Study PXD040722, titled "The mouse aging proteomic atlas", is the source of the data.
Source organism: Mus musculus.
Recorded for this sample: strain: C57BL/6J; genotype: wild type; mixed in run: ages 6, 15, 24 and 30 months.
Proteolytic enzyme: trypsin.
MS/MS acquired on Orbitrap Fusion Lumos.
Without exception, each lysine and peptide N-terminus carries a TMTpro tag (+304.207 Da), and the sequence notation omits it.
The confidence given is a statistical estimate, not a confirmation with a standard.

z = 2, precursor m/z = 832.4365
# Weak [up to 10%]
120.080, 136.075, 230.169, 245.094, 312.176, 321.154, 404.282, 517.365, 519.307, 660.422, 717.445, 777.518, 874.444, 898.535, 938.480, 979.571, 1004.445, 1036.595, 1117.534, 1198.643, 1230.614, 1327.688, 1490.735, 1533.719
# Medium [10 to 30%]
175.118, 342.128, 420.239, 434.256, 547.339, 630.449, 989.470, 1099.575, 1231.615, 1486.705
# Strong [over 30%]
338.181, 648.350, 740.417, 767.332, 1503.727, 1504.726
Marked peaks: 136.075 -> immonium Y, 175.118 -> y(1), 321.154 -> y(2)-NH3, 338.181 -> y(2), 434.256 -> b(1), 547.339 -> b(2), 660.422 -> b(3), 717.445 -> b(4), 767.332 -> y(5)-NH3, 1004.445 -> y(7), 1117.534 -> y(8), 1230.614 -> y(9)
Call: EILGYW[+31.9898]VEYR
Estimated confidence: 0.85
Modifications: dioxidation on W6 | Chemical formula: C72[13C]7H115N15[15N]2O22 | Precursor mass error: +0.4 ppm | Share of listed intensity explained: 28% | Bond coverage: 6 of 9 | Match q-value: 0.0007 | From protein: Titin (Ttn, A2ASS6) | Location: 32250-32259 | Stretches of unproven order: Y5-E8